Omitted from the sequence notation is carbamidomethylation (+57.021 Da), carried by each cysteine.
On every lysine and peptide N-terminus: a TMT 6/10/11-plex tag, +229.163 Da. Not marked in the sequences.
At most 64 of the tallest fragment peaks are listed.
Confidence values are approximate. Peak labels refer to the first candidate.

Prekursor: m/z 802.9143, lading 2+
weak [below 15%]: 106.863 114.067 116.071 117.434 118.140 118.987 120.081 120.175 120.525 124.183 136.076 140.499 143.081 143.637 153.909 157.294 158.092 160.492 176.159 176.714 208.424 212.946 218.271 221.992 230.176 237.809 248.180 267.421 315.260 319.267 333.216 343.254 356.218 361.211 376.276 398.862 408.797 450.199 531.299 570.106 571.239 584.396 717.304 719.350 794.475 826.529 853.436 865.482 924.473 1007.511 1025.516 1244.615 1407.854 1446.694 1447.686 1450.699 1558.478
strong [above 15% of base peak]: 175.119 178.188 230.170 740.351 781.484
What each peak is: 230.170 is whole tag; 175.119 is y1; 740.351 is b4; 865.482 is y7; 1244.615 is y10; 924.473 is b6; 450.199 is y3-NH3; 361.211 is b1; 853.436 is b5; 1025.516 is b7; 136.076 is immonium Y; 333.216 is a1; 1007.511 is b7-H2O; 158.092 is y1-NH3
Best candidate: MYTDLATIYER
P(correct): 99%
Elemental formula: C69[13C]4H114N15[15N]O22S; Calculated monoisotopic mass: 1603.8119 Da; Share of listed intensity explained: 34%; Backbone bonds with an ion: 6 of 10; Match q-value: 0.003; Observed mass: 1603.814 Da; Peptide ends: one end was not made by the enzyme; Residues the ladder does not order: Y2-D4, I8-E10

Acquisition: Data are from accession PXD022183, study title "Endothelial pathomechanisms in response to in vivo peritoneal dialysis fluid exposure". Species: Homo sapiens. Enzyme used for proteolysis: trypsin. Recorded with HCD fragmentation (instrument: Q Exactive).